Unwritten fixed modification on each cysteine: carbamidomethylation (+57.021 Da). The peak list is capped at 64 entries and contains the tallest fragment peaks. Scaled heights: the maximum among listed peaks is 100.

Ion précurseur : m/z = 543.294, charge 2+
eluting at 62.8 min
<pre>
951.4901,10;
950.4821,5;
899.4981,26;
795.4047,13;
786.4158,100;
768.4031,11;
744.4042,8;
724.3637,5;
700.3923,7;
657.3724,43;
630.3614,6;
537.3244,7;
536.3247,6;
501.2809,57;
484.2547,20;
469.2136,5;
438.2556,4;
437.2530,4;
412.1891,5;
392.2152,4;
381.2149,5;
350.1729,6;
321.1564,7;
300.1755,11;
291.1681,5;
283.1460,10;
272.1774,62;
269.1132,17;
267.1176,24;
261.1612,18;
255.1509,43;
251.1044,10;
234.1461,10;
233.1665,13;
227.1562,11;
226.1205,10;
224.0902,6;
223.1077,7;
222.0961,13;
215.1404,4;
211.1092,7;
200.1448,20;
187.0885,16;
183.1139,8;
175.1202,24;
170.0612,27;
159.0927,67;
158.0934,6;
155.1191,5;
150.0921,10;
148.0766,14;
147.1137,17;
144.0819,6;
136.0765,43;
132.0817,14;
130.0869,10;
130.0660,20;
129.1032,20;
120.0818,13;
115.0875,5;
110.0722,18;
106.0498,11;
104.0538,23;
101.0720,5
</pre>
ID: WLEGVPQTR, probability 99%
Modifications: none | Calculated mass: 1084.5665 Da | Backbone bonds with an ion: 5 of 8 | From protein: Dodecenoyl-CoA isomerase (ECI1, Q5A318) | Residues: 284-292 | Neutral mass: 1084.573 Da
Interpreted peaks: 101.0720 immonium Q; 158.0934 y1-NH3; 159.0927 immonium W; 175.1202 y1; 226.1205 int PQ; 272.1774 a2; 300.1755 b2; 484.2547 y4-NH3; 501.2809 y4; 657.3724 y6; 768.4031 y7-H2O; 786.4158 y7; 899.4981 y8

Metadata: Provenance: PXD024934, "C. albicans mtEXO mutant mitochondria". The sample under study is from Candida albicans. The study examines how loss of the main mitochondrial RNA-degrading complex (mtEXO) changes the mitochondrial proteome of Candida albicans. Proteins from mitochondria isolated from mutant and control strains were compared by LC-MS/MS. Sample details: material: isolated mitochondria; extract: FASP trypsin digest. The digestion used trypsin. The instrument in this experiment was LTQ Orbitrap Elite; ions were fragmented by HCD.